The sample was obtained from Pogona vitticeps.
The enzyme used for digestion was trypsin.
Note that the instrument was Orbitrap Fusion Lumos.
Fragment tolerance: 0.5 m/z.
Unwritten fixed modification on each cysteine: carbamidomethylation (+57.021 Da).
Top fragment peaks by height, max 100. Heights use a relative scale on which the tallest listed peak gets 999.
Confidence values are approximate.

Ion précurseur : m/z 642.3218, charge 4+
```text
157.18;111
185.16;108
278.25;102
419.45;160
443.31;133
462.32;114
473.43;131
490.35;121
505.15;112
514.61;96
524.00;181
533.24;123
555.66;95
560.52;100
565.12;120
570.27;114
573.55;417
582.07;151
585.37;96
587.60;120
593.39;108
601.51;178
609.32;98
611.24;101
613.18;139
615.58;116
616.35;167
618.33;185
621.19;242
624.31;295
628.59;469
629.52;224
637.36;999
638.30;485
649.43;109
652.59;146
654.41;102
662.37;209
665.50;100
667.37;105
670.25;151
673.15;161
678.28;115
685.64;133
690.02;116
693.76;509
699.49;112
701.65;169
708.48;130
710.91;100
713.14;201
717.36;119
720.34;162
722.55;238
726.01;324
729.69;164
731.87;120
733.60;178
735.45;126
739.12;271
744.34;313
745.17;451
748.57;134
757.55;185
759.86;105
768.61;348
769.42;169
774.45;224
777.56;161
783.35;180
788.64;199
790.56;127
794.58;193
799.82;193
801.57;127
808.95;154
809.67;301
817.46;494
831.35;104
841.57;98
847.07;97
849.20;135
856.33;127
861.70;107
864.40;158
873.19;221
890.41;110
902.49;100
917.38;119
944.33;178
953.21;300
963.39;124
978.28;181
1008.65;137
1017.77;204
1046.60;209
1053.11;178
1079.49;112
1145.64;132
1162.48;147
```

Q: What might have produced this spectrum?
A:
#1 ALYNAECQETIQVTKPCSPKTK, probability 0.99

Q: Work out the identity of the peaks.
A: a2 157.18, b2 185.16, b4 462.32, y4 473.43, b5 533.24, y5 560.52, y10^2 573.55, y11-H2O^2 628.59, y11^2 637.36, b6 662.37, y12^2 693.76, y6 720.34, y13^2 744.34, y14^2 808.95, y7 817.46, y15^2 873.19, y16^2 953.21, y17^2 1017.77, y9 1046.60, y18^2 1053.11, b9 1079.49, y10 1145.64, b10-H2O 1162.48

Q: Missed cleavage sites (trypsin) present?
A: 1, on the C-terminal side of K20.

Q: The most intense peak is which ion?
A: The peak at m/z 637.36 belongs to y11^2, i.e. the last 11 residues (QVTKPCSPKTK), charge 2+.

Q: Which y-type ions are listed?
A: y4, y5, y6, y7, y9, y10, y11, y12, y13, y14, y15, y16, y17 and y18.

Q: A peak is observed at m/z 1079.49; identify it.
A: m/z 1079.49 is b9: the first 9 residues (ALYNAECQE), charge 1+.